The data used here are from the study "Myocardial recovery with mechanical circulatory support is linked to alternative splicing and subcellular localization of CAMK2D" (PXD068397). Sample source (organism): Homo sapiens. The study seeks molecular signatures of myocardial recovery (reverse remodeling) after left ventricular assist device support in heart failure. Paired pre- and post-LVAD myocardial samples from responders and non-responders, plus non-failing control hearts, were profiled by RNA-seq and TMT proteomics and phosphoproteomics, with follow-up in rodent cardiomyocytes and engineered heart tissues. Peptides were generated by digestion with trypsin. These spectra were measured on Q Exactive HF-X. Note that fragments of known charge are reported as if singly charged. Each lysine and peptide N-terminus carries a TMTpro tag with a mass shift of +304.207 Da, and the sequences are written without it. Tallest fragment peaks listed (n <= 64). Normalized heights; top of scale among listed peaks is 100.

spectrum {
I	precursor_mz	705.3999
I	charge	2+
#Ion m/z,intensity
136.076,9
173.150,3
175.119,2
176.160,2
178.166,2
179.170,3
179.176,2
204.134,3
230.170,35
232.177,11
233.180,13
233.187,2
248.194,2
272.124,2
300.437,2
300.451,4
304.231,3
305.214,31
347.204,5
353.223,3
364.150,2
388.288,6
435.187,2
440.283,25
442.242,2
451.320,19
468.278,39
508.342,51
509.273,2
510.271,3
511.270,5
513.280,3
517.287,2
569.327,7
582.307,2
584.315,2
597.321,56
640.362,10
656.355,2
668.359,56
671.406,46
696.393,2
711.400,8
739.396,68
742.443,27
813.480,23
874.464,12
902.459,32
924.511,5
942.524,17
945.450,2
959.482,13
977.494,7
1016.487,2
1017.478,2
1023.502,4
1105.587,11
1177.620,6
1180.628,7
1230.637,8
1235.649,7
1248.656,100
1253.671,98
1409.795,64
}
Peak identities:
451.320 → y_1
508.342 → y_2
671.406 → y_3
742.443 → y_4
813.480 → y_5
942.524 → y_6
468.278 → b_1
597.321 → b_2
668.359 → b_3
739.396 → b_4
902.459 → b_5
959.482 → b_6
924.511 → y_6-H2O
440.283 → a_1
569.327 → a_2
640.362 → a_3
711.400 → a_4
874.464 → a_5
696.393 → prec-H2O++
1409.795 → prec
272.124 → int(EAA)
435.187 → int(EAAY)
136.076 → Y immonium
305.214 → tag ion
Peptide candidates:
- YEAAYGK (0.99)
Elemental formula: C53[13C]14H102N10[15N]4O18 | Precursor mass error: +0.3 ppm | Intensity explained: 62% | Measured neutral mass: 1408.785 Da | Order not shown by the fragments: none